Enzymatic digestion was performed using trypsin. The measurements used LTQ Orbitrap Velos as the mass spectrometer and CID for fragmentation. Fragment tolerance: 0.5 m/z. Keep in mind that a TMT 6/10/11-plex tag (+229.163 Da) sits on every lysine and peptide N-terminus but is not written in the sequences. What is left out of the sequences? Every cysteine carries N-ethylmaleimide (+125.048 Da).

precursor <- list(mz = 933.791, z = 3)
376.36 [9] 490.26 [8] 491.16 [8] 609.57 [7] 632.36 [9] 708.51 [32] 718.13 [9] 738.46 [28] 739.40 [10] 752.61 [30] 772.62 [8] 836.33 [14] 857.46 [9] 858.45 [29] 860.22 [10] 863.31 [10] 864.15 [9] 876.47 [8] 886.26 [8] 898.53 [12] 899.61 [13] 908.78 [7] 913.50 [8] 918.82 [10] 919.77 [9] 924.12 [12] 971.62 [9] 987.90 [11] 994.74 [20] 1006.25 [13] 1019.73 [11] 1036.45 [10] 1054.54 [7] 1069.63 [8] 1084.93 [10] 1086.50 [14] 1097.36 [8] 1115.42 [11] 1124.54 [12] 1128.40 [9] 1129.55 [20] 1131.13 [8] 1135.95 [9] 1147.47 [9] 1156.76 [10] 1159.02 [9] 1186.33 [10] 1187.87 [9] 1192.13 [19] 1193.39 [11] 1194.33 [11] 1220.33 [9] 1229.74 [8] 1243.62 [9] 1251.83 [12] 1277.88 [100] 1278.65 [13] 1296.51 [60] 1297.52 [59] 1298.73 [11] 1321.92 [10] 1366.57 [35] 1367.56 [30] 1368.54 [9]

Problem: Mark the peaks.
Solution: b2 at 490.26 | b4 at 632.36 | y12-H2O 2+ at 708.51 | b13 2+ at 752.61 | b6 at 836.33 | b15 2+ at 857.46 | y8 at 858.45 | b16 2+ at 971.62 | b8 at 1036.45 | b18 2+ at 1069.63 | y9 at 1086.50 | y23 2+ or b21 2+ at 1220.33 | b22 2+ at 1277.88 | y11 at 1296.51 | y11 iso1 at 1297.52 | b12 at 1366.57 | b12 iso1 at 1367.56

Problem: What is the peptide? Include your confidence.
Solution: MEAAGFTVSGADHPICPVMLGDAR (0.99)

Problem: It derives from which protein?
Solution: 2-amino-3-ketobutyrate coenzyme A ligase, mitochondrial (Gcat, O88986), residues 331 to 354.

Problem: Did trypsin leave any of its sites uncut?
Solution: Missed sites: 0.

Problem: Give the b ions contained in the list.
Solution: b2, b4, b6, b8, b12, b13, b15, b16, b18 and b22.

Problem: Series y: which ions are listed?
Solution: y8, y9 and y11.